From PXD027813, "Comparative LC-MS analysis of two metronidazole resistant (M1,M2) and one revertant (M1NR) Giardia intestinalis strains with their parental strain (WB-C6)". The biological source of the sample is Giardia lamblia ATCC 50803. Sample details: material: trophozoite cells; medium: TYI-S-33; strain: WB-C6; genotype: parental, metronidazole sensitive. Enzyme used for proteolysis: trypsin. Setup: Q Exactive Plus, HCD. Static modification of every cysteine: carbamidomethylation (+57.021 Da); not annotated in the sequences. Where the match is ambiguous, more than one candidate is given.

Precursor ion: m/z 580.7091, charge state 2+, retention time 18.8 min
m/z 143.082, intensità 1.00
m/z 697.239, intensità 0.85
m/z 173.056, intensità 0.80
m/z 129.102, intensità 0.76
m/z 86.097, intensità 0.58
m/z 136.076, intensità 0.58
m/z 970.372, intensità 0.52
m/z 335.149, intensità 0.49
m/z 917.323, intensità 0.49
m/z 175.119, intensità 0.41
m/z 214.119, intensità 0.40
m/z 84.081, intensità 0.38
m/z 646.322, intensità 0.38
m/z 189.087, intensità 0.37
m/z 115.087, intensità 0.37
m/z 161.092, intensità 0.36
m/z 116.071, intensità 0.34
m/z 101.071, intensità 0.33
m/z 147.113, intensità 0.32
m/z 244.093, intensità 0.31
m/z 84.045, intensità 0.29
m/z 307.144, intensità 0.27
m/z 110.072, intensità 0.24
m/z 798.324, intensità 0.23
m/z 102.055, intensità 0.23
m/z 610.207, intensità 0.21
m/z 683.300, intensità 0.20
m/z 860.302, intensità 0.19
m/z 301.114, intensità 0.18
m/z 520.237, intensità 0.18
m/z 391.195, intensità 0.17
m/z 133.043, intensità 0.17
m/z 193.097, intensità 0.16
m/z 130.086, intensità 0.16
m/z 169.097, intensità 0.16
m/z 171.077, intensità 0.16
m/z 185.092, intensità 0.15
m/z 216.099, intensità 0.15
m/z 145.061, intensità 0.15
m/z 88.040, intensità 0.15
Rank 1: DGAGYSCDCR
How sure: 99%
PTMs: only the fixed ones
Calculated monoisotopic mass: 1159.4023 Da
Mass error: +1.2 ppm
Intensity explained: 37%
Cleavages seen: 7 of 9
From protein: High cysteine membrane protein EGF-like (GL50803_00114626, A8BWG3)
Protein's organism: Giardia intestinalis
Interpreted peaks: 175.119 y(1), 335.149 y(2), 610.207 y(4), 697.239 y(5), 860.302 y(6), 917.323 y(7), 173.056 b(2), 244.093 b(3), 301.114 b(4), 88.040 a(1), 145.061 a(2), 216.099 a(3), 133.043 imm. C(cam), 136.076 imm. Y